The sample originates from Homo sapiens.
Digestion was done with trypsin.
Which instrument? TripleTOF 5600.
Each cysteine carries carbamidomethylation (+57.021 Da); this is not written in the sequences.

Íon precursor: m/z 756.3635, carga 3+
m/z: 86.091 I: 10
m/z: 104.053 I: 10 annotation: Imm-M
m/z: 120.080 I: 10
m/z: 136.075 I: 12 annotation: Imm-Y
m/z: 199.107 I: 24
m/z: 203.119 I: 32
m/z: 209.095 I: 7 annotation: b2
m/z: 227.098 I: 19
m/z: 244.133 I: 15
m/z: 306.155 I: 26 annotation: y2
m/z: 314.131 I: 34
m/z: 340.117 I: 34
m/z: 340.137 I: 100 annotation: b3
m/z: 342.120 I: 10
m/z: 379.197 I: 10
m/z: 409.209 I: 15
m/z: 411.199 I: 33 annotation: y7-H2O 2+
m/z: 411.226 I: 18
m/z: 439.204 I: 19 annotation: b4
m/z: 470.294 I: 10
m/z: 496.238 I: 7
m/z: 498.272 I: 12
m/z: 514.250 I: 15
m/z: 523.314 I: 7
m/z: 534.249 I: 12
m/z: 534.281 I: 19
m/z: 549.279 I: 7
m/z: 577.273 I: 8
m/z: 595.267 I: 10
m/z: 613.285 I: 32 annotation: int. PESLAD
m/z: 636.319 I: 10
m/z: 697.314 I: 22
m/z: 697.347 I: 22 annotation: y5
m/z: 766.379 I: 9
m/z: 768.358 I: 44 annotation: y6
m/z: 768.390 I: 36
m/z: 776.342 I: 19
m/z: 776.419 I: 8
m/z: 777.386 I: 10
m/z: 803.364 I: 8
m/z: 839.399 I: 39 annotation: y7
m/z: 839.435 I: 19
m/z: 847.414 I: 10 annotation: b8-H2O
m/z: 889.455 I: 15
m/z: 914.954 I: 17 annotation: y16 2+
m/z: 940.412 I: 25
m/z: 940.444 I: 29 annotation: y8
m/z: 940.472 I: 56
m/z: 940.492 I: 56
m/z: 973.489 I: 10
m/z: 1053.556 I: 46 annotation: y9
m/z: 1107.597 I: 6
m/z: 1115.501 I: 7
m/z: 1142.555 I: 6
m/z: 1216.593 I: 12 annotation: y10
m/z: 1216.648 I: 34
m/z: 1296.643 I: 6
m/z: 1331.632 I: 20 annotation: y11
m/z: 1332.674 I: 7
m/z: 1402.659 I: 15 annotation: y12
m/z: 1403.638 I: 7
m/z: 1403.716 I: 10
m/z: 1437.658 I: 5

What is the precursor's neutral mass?
With 1.00728 as the proton mass, (m/z − 1.00728) × 3 = 2266.069 Da.

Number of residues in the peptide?
20 residues long.

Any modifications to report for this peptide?
Yes, report cyclisation to pyroglutamate on the N-terminus.

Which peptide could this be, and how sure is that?
(pyro)-QPMVPESLADYITAAYVEMR - 99%

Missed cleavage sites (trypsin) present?
The peptide contains none.